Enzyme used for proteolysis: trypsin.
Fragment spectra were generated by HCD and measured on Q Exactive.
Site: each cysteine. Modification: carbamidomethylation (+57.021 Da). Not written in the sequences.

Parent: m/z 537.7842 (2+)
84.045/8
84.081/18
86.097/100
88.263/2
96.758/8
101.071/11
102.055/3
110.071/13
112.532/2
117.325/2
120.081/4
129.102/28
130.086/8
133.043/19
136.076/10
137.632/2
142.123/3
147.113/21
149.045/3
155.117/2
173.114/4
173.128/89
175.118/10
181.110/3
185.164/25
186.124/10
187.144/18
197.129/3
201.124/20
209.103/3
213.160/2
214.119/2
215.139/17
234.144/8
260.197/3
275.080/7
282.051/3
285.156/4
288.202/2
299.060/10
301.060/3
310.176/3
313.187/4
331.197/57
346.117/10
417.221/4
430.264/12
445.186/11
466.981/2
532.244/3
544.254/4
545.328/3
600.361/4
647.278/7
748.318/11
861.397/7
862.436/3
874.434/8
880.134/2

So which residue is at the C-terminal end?
Lysine, i.e. K.

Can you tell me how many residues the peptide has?
The peptide has 10 residues.

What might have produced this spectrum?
{"TVCNAVVPSK": "99%"}

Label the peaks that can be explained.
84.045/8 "none"
84.081/18 "immonium K-NH3"
86.097/100 "none"
88.263/2 "none"
96.758/8 "none"
101.071/11 "none"
102.055/3 "none"
110.071/13 "none"
112.532/2 "none"
117.325/2 "none"
120.081/4 "none"
129.102/28 "y(1)-H2O"
130.086/8 "y(1)-NH3"
133.043/19 "immonium C(cam)"
136.076/10 "none"
137.632/2 "none"
142.123/3 "none"
147.113/21 "y(1)"
149.045/3 "none"
155.117/2 "none"
173.114/4 "none"
173.128/89 "a(2)"
175.118/10 "none"
181.110/3 "none"
185.164/25 "none"
186.124/10 "none"
187.144/18 "none"
197.129/3 "none"
201.124/20 "b(2)"
209.103/3 "none"
213.160/2 "none"
214.119/2 "none"
215.139/17 "none"
234.144/8 "y(2)"
260.197/3 "none"
275.080/7 "none"
282.051/3 "none"
285.156/4 "int(NAV)"
288.202/2 "none"
299.060/10 "none"
301.060/3 "none"
310.176/3 "none"
313.187/4 "y(3)-H2O"
331.197/57 "y(3)"
346.117/10 "int(CNA)"
417.221/4 "none"
430.264/12 "y(4)"
445.186/11 "int(VCNA)"
466.981/2 "none"
532.244/3 "none"
544.254/4 "none"
545.328/3 "none"
600.361/4 "y(6)"
647.278/7 "none"
748.318/11 "none"
861.397/7 "none"
862.436/3 "none"
874.434/8 "y(8)"
880.134/2 "none"